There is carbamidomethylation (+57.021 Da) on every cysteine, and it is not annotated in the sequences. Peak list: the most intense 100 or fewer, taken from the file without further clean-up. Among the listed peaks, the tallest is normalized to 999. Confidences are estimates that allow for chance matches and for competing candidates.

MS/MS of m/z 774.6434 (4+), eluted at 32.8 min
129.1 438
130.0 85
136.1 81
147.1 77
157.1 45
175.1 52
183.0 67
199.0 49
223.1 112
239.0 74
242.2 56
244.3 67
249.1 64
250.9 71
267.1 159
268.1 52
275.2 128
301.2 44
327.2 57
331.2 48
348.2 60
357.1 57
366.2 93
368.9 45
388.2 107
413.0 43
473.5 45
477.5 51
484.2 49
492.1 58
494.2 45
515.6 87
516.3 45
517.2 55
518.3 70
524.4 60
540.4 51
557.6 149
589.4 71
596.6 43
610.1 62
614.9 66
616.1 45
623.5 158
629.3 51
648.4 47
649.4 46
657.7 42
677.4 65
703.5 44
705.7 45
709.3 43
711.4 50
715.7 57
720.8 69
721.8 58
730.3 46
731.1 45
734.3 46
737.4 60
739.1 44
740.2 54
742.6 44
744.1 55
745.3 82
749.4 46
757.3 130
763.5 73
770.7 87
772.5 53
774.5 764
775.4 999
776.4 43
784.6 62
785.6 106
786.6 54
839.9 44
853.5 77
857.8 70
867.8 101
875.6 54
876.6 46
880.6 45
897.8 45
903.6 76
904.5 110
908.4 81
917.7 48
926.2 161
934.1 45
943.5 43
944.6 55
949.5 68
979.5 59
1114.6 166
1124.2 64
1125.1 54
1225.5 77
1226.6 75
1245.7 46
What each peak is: y1-H2O (129.1), imm(Y) (136.1), y1 (147.1), a2 (239.0), b2-H2O (249.1), b2 (267.1), y2 (275.2), b3 (366.2), b6^2+ (368.9), y3 (388.2), y4 (517.2), b11^2+ (623.5), y6 (745.3), y7 or b8 (908.4), y15^2+ (926.2), b11 (1245.7)
Leading candidate: HEVLKEN(+0.98)GVTHPIDYHTTDYVEEIKK
How sure: 80%
Alternative assignments: other 20%
Observed mass: 3094.544 Da

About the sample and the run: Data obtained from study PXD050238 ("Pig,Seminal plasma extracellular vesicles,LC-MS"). The sample is from Sus scrofa domesticus. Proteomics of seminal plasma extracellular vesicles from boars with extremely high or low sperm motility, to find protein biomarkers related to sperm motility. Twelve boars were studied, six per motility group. Extracellular vesicles isolated from seminal plasma by differential ultracentrifugation and 0.22 µm filtration; lysed in 8 M urea, reduced, alkylated, trypsin-digested by FASP; C18 nano-LC with 12-step separation on Orbitrap Fusion, data-dependent MS/MS. Sample conditions: strain: Yorkshire; material: seminal plasma extracellular vesicles; extract: ultracentrifugation-isolated vesicles, urea lysis, FASP trypsin digest. Protein digestion was performed with trypsin. For these measurements the instrument was Orbitrap Fusion and fragmentation was done by HCD. Fragments were measured at unit resolution, so match them within 0.5 m/z.